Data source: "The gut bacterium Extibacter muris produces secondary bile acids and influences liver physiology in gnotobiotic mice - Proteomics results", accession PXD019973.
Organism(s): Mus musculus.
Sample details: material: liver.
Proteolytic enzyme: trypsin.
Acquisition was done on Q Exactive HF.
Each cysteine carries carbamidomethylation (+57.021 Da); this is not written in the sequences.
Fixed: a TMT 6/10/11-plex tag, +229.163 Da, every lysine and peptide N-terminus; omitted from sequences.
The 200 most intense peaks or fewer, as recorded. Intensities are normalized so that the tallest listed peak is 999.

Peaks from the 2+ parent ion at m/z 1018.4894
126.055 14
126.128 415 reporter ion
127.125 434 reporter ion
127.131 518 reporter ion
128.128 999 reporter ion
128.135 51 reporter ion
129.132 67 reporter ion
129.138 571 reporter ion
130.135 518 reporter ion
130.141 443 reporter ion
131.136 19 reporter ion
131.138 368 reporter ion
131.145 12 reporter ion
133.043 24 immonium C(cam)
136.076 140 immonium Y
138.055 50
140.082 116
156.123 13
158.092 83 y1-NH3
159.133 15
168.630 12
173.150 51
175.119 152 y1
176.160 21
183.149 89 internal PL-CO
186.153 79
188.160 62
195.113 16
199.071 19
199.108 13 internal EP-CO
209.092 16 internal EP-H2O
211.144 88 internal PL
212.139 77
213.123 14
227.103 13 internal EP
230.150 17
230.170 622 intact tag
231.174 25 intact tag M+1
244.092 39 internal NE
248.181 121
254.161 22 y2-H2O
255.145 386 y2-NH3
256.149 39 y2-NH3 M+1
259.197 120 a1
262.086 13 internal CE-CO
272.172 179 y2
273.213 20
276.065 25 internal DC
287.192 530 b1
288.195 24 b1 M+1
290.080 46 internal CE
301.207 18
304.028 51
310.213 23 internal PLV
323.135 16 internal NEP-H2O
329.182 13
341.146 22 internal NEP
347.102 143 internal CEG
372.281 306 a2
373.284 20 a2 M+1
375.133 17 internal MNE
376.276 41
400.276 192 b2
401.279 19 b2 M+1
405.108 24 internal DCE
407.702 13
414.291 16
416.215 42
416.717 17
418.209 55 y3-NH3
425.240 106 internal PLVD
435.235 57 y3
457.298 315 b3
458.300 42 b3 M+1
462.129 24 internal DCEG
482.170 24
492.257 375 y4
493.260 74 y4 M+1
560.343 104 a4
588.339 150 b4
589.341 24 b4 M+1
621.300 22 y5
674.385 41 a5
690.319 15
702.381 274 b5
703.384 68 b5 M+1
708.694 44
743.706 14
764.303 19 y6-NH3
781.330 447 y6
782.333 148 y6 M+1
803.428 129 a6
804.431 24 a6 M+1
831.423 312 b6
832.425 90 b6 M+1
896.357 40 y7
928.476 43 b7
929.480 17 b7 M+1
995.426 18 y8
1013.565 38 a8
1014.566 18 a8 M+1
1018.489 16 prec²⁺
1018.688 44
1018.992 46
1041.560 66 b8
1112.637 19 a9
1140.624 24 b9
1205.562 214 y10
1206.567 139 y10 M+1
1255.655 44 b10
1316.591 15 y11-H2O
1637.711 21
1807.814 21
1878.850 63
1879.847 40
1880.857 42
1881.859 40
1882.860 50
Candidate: GIGMNEPLVDCEGYPR (prob. 99%)
PTMs: only the fixed ones
Formula: C84[13C]4H139N22[15N]O28S2
Calculated monoisotopic mass: 2034.9706 Da
Mass error: -3.1 ppm
Bonds covered: 15 of 15
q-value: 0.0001
From protein: 26S proteasome non-ATPase regulatory subunit 9 (Psmd9, Q9CR00)
Species: Mus musculus